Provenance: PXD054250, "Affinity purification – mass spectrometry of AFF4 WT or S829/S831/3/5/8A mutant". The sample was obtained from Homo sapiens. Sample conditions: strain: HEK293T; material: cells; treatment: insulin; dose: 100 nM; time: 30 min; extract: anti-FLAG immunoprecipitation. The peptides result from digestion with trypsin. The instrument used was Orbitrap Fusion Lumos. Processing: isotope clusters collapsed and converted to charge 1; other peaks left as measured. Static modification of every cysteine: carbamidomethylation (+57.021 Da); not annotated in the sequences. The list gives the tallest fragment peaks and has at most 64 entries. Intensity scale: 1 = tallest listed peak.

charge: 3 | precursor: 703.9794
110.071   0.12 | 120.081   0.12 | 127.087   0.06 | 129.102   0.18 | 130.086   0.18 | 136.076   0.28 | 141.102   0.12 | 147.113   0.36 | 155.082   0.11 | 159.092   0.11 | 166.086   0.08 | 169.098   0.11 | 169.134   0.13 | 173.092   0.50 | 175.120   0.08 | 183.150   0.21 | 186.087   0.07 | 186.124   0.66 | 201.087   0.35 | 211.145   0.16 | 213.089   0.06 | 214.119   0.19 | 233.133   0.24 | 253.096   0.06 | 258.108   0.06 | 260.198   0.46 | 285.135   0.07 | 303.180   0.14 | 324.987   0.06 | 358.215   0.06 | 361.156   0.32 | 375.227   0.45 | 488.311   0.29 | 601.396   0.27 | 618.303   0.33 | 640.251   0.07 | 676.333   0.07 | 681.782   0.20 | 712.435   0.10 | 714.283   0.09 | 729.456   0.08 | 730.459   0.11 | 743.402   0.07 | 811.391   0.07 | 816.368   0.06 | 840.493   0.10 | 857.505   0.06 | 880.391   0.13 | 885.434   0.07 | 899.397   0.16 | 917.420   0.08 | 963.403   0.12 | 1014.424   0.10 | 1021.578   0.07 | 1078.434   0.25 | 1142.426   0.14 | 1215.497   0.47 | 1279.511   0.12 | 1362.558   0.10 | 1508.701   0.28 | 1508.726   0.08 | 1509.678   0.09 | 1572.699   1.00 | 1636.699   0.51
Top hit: NVM[Oxidation]IPIFHDMM[Dioxidation]DWEQR
Estimated probability: 50%
Next best: NVM[Oxidation]IPIFHDM[Dioxidation]MDWEQR (prob. 35%)
Too few site-determining ions to place the modification firmly.
Source protein: Dedicator of cytokinesis protein 4 (DOCK4, Q8N1I0)
Protein's organism: Homo sapiens
Assigned peaks for the first candidate:
| m/z | ion |
|---|---|
| 186.124 | a2 |
| 1636.699 | y12 |
| 618.303 | y4 |
| 361.156 | b3 |
| 214.119 | b2 |
| 303.180 | y2 |
| 1142.426 | y8 |
| 120.081 | F immonium |
| 110.071 | H immonium |
| 159.092 | W immonium |
| 175.120 | y1 |
| 640.251 | y9(2+) |
| 358.215 | PIF internal |